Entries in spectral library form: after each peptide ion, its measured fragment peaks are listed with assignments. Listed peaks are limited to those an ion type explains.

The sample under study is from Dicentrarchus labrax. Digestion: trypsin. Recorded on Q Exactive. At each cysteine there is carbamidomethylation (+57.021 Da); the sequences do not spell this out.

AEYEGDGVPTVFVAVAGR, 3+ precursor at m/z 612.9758
<peaks>
- 136.076 (73) [Y immonium]
- 143.118 (9) [internal VA-CO]
- 158.092 (9) [y1-NH3]
- 171.113 (19) [internal VA]
- 173.092 (18) [a2]
- 175.119 (18) [y1]
- 181.097 (24) [internal PT-H2O]
- 199.107 (14) [internal PT]
- 201.087 (25) [b2]
- 201.123 (7) [internal TV]
- 219.149 (19) [internal VF-CO]
- 232.140 (12) [y2]
- 247.144 (12) [internal VF]
- 265.118 (7) [internal EY-CO]
- 280.165 (15) [internal VPT-H2O]
- 286.151 (12) [y3-NH3]
- 293.113 (12) [internal EY]
- 298.176 (8) [internal VPT]
- 303.178 (20) [y3]
- 402.246 (36) [y4]
- 473.283 (100) [y5]
- 572.351 (55) [y6]
- 719.419 (79) [y7]
- 722.259 (7) [b7]
- 803.319 (9) [b8-H2O]
- 818.487 (24) [y8]
- 821.330 (22) [b8]
- 919.535 (15) [y9]
- 998.578 (15) [y10-H2O]
- 1016.588 (36) [y10]
</peaks>
Estimated confidence: near certain

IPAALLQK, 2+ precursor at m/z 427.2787
<peaks>
- 70.066 (53) [P immonium]
- 84.045 (5) [Q-NH3 immonium]
- 84.081 (9) [K-NH3 immonium]
- 86.097 (100) [L/I immonium]
- 101.071 (4) [Q immonium]
- 129.102 (12) [y1-H2O]
- 130.086 (3) [y1-NH3]
- 141.102 (9) [internal PA-CO]
- 147.113 (7) [y1]
- 169.097 (7) [internal PA]
- 183.149 (4) [a2]
- 211.144 (3) [b2]
- 240.134 (8) [internal PAA]
- 242.150 (3) [internal LQ]
- 258.145 (4) [y2-NH3]
- 275.171 (4) [y2]
- 353.218 (7) [b4]
- 370.737 (27) [y7^2+]
- 388.255 (4) [y3]
- 466.303 (4) [b5]
- 572.376 (9) [y5]
- 643.413 (10) [y6]
- 740.466 (4) [y7]
</peaks>
Estimated confidence: very likely
Close rivals: LPAALLQK | long shot

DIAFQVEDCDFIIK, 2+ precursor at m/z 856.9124
<peaks>
- 120.081 (79) [F immonium]
- 129.102 (19) [y1-H2O]
- 130.086 (12) [y1-NH3]
- 147.113 (24) [y1]
- 191.118 (21) [internal AF-CO]
- 200.139 (8) [internal QV-CO]
- 201.123 (87) [a2]
- 219.113 (14) [internal AF]
- 228.134 (7) [internal QV]
- 229.118 (100) [b2]
- 260.197 (17) [y2]
- 261.159 (9) [internal FI]
- 276.134 (22) [internal FQ]
- 300.155 (64) [b3]
- 347.171 (18) [internal AFQ]
- 373.280 (10) [y3]
- 391.091 (10) [internal DCD]
- 447.222 (8) [b4]
- 520.348 (15) [y4]
- 538.160 (7) [internal DCDF]
- 624.799 (8) [y10-H2O^2+]
- 795.409 (12) [y6]
- 910.433 (20) [y7]
- 1039.476 (45) [y8]
- 1138.541 (35) [y9]
- 1249.574 (11) [y10-NH3]
- 1413.668 (7) [y11]
- 1414.672 (8) [y11 iso1]
</peaks>
Estimated confidence: near certain

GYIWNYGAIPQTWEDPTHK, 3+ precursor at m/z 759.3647
<peaks>
- 159.092 (40) [W immonium]
- 193.097 (45) [a2]
- 198.124 (6) [internal PQ-CO]
- 221.092 (42) [b2]
- 226.119 (26) [internal PQ]
- 250.119 (7) [internal NY-CO]
- 260.139 (6) [internal TW-CO]
- 266.161 (6) [y2-H2O]
- 272.176 (6) [internal IW-CO]
- 278.113 (15) [internal NY]
- 284.172 (13) [y2]
- 288.134 (6) [internal TW]
- 292.129 (23) [internal YGA]
- 300.171 (9) [internal IW]
- 301.129 (12) [internal WN]
- 327.166 (13) [internal PQT]
- 334.176 (15) [b3]
- 335.135 (18) [internal NYG]
- 406.172 (23) [internal NYGA]
- 464.262 (9) [y4-H2O]
- 482.272 (57) [y4]
- 520.256 (7) [b4]
- 597.299 (15) [y5]
- 610.788 (7) [y10-H2O^2+]
- 619.794 (18) [y10^2+]
- 726.342 (12) [y6]
- 757.315 (16) [internal PQTWED]
- 912.421 (18) [y7]
- 1013.474 (36) [y8]
- 1220.570 (15) [y10-H2O]
- 1238.581 (100) [y10]
- 1351.666 (6) [y11]
- 1479.724 (7) [y13]
</peaks>
Estimated confidence: near certain

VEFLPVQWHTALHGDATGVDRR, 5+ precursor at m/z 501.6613
<peaks>
- 175.119 (60) [y1]
- 201.123 (100) [a2]
- 229.118 (78) [b2]
- 325.187 (41) [internal PVQ]
- 331.219 (30) [y2]
- 376.186 (15) [b3]
- 387.714 (28) [y7^2+]
- 473.739 (19) [y9^2+]
- 542.268 (19) [y10^2+]
- 634.327 (20) [y12^2+]
- 684.852 (33) [y13^2+]
- 753.380 (26) [y14^2+]
- 753.881 (29) [y14^2+ iso1]
- 774.418 (13) [y7]
- 846.422 (25) [y15^2+]
- 910.450 (17) [y16^2+]
</peaks>
Estimated confidence: near certain